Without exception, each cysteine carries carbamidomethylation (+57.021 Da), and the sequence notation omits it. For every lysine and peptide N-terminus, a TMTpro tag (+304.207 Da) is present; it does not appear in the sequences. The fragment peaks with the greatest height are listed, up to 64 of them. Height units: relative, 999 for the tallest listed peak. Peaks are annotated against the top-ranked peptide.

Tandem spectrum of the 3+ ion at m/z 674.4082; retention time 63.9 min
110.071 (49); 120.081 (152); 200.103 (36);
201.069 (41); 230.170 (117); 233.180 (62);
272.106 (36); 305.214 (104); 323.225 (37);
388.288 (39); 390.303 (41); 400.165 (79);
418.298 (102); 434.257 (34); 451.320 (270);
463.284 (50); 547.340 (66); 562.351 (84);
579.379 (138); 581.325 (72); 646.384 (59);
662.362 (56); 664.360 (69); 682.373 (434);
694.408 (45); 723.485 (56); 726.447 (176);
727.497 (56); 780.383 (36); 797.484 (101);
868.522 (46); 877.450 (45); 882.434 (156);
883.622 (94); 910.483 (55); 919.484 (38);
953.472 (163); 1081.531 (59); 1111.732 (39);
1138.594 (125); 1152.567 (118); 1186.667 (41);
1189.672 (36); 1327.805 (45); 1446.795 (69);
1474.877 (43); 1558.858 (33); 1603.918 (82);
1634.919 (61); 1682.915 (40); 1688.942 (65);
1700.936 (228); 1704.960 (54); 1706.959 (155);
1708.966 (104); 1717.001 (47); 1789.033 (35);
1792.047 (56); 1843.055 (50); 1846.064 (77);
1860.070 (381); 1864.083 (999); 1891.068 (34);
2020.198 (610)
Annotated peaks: 120.081 [Imm-F] | 305.214 [cleaved tag] | 390.303 [a1] | 418.298 [b1] | 451.320 [y1] | 547.340 [b2] | 694.408 [b3] | 883.622 [y2] | 910.483 [b5] | 1111.732 [y4] | 1138.594 [b7] | 1327.805 [y6] | 1474.877 [y7] | 1603.918 [y8]
First choice: IEFSELDKK (confidence 99%)
Theoretical neutral mass: 2020.2026 Da | Matched intensity: 18% | Cleavages seen: 6 of 8 | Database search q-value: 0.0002 | Protein match: Phosphomannomutase (Pmm1, A6HT35) | Location: 151-159 | Precursor neutral mass: 2020.203 Da

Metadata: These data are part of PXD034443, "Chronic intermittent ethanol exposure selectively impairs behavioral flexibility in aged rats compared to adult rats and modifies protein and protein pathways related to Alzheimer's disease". Sample: Rattus norvegicus. Sample details: material: hippocampus; time: aged (70 weeks old at start); tmt mix: ethanol gavage and water gavage rats; fraction: 6. For digestion, trypsin was used. For these measurements the instrument was Q Exactive HF.